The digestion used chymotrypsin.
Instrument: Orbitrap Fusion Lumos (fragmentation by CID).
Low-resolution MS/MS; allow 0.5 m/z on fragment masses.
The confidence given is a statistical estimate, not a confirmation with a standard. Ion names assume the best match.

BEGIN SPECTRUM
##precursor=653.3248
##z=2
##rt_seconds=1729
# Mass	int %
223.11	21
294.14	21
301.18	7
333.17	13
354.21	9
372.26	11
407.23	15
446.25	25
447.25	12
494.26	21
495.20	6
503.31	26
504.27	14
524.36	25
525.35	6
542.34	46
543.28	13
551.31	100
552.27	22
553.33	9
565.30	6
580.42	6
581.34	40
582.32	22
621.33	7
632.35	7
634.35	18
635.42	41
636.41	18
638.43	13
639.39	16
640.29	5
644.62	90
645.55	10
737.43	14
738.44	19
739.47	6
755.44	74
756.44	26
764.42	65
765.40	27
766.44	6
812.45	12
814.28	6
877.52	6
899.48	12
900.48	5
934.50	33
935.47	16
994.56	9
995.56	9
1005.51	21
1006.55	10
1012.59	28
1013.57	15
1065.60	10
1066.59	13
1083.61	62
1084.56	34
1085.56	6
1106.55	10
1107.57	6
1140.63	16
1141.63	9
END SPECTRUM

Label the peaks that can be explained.
223.11 (y2 +GM[+15.9949]) | 294.14 (y3 +A) | 407.23 (y4 +L) | 494.26 (y5 +S) | 551.31 (y6 +G) | 764.42 (y8 +NV) | 877.52 (y9 +L) | 934.50 (y10 +G) | 1005.51 (y11 +A) | 1106.55 (y12 +T) | 301.18 (b4) | 372.26 (b5 +A) | 542.34 (b7 +GL) | 755.44 (b9 +NV) | 812.45 (b10 +G) | 899.48 (b11 +S) | 1012.59 (b12 +L) | 1083.61 (b13 +A) | 1140.63 (b14 +G) | 632.35 (y7-H2O) | 354.21 (b5-H2O) | 524.36 (b7-H2O) | 638.43 (b8-H2O) | 639.39 (b8-NH3) | 737.43 (b9-H2O) | 738.44 (b9-NH3) | 994.56 (b12-H2O) | 1065.60 (b13-H2O) | 1066.59 (b13-NH3) | 644.62 (prec-H2O++) | 495.20 (y5 iso1) | 525.35 (b7-H2O iso1) | 543.28 (b7 iso1) | 552.27 (y6 iso1) | 640.29 (b8-NH3 iso1) | 739.47 (b9-NH3 iso1) | 756.44 (b9 iso1) | 765.40 (y8 iso1) | 900.48 (b11 iso1) | 935.47 (y10 iso1) | 1006.55 (y11 iso1) | 1013.57 (b12 iso1) | 1084.56 (b13 iso1) | 1107.57 (y12 iso1) | 1141.63 (b14 iso1)

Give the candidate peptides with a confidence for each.
AGATAGLNVGSLAGM[+15.9949]
Confidence in the match: almost certain, 99%

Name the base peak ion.
Peak at m/z 551.31, assigned y6: the last 6 residues (GSLAGM), charge 1+.

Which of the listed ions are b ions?
b4, b5, b7, b9, b10, b11, b12, b13 and b14.

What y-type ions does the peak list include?
y2, y3, y4, y5, y6, y8, y9, y10, y11 and y12.